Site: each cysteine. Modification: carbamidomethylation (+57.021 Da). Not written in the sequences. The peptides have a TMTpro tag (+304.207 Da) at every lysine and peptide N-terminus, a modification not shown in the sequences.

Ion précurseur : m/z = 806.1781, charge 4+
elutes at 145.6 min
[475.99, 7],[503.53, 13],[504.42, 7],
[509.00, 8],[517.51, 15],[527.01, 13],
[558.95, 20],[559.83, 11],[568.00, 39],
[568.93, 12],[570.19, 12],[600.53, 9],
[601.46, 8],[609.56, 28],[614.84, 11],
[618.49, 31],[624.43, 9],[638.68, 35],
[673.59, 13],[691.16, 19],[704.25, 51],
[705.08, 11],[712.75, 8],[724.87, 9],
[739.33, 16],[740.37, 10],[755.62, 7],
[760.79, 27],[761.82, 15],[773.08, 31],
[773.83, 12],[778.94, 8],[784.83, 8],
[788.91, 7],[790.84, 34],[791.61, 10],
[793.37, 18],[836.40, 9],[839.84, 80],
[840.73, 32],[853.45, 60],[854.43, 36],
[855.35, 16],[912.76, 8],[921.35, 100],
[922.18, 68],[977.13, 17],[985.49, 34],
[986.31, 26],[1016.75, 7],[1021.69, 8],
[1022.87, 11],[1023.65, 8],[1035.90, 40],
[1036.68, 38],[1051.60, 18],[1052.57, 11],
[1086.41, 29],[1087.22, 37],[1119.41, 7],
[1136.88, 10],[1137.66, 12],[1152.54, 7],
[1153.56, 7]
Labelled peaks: 570.19: y(7)++, 638.68: y(8)++ +H, 704.25: y(9)++ +M, 760.79: y(10)++ +L, 839.84: y(12)++ +AS, 921.35: y(13)++ +Y, 985.49: y(14)++ +Q, 1035.90: y(15)++ +T, 1136.88: y(17)++ +TT, 790.84: y(18)+++ +P, 624.43: b(3) +STM, 739.33: b(4) +D, 853.45: b(5) +N, 1152.54: b(8) +PTT, 773.08: b(11)++ +TQY, 1016.75: b(22)+++, 836.40: b(5)-NH3, 1051.60: b(7) or y(6), 1086.41: y(16)++ or b(17)++, 854.43: b(5) iso1
Top candidate: STMDNPTTTQYASLMHSFILKAR [high]
Theoretical neutral mass: 3220.6870 Da
Precursor error: -1.1 ppm
Bonds covered: 13 of 22
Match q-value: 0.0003
Protein's organism: Homo sapiens
Residues whose order the peaks leave open: S1-M3, A12-S13, S17-A22

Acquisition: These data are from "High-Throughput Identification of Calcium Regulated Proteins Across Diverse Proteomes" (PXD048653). The sample was sourced from Homo sapiens. Sample details: strain: HEK293T; material: cell lysate, soluble fraction after heating; treatment: thermal gradient 42-62 °C (PISA); fraction: 3. The peptides result from digestion with trypsin. The fragmentation method was CID, and the measurements were made on Orbitrap Eclipse. MS2 resolution: low (0.5 m/z tolerance).